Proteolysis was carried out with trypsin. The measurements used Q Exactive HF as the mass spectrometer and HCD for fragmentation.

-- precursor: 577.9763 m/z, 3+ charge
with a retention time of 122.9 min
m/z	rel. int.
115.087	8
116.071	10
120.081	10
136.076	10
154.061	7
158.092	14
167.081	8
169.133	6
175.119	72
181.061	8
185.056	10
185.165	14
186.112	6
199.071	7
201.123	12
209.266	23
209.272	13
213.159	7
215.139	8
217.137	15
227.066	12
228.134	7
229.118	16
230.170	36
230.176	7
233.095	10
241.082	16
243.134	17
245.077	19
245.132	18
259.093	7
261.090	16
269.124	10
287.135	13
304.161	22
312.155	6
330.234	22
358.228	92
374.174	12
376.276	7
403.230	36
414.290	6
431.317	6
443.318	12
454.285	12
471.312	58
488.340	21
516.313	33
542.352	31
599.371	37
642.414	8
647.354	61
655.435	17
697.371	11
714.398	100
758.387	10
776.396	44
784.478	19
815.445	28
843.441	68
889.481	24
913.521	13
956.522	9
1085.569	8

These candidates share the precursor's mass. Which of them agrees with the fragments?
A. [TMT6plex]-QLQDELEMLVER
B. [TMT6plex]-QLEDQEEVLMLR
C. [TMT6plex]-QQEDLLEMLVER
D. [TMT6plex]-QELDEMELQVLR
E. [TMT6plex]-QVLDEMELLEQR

Choice A ([TMT6plex]-QLQDELEMLVER).

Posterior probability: 99%
Fragment annotation: 158.092 -> y1-NH3, 175.119 -> y1, 185.165 -> internal LV-CO, 201.123 -> internal VE-CO, 213.159 -> internal LV, 215.139 -> internal EL-CO, 217.137 -> internal ML-CO, 227.066 -> internal DE-H2O, 229.118 -> internal VE, 230.170 -> intact tag, 233.095 -> internal EM-CO, 243.134 -> internal EL, 245.077 -> internal DE, 245.132 -> internal ML, 261.090 -> internal EM, 287.135 -> y2-NH3, 304.161 -> y2, 330.234 -> a1, 358.228 -> b1, 374.174 -> internal LEM, 403.230 -> y3, 443.318 -> a2, 454.285 -> b2-NH3, 471.312 -> b2, 516.313 -> y4, 599.371 -> b3, 647.354 -> y5, 697.371 -> b4-NH3, 714.398 -> b4, 758.387 -> y6-H2O, 776.396 -> y6, 815.445 -> a5, 843.441 -> b5, 889.481 -> y7, 956.522 -> b6, 1085.569 -> b7